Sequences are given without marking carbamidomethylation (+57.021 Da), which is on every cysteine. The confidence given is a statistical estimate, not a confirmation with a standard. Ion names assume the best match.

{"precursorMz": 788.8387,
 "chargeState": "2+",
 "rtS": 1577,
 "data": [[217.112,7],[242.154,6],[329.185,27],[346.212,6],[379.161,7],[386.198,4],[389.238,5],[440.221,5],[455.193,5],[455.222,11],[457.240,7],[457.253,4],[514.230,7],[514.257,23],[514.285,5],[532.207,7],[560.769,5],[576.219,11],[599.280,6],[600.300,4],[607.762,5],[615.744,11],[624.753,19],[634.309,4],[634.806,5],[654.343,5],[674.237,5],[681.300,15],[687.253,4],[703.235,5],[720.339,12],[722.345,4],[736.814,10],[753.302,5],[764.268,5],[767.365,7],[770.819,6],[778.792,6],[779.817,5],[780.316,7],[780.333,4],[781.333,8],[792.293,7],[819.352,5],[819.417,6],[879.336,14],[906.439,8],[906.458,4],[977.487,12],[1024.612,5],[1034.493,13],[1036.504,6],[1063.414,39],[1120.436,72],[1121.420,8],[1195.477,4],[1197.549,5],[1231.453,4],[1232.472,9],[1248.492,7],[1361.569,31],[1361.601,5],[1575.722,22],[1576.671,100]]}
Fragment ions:
b3 329.185
b4-NH3 440.221
b4 457.240
b5 514.257
y8++ 532.207
y3 576.219
y10-H2O++ 615.744
y10++ 624.753
y11++ 681.300
y4-H2O 687.253
y12-NH3++ 736.814
b8-H2O 767.365
prec-H2O++ 779.817
prec-NH3++ 780.316
y5 792.293
y6 879.336
y8 1063.414
y9 1120.436
y10-NH3 1231.453
y10 1248.492
y11 1361.569
prec 1576.671
Peptide: SQLQGPSSSEY(ph)WK
ID confidence: 0.99
Close rivals: n/a
Calculated monoisotopic mass: 1575.6607 Da
Precursor mass error: +1.4 ppm
Backbone bonds with an ion: 7 of 12
From protein: Homeobox protein cut-like 1 (CUX1, P39880)
Location: 868-880
Precursor neutral mass: 1575.663 Da
Residues the ladder does not order: S1-Q2, P6-S7, S9-E10, Y11-K13

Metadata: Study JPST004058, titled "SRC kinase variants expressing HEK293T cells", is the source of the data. This sample is of Homo sapiens origin. Sample conditions: strain: HEK293T; material: cell lysate; extract: TiO2 phosphopeptide enrichment. Digestion of the proteins employed trypsin.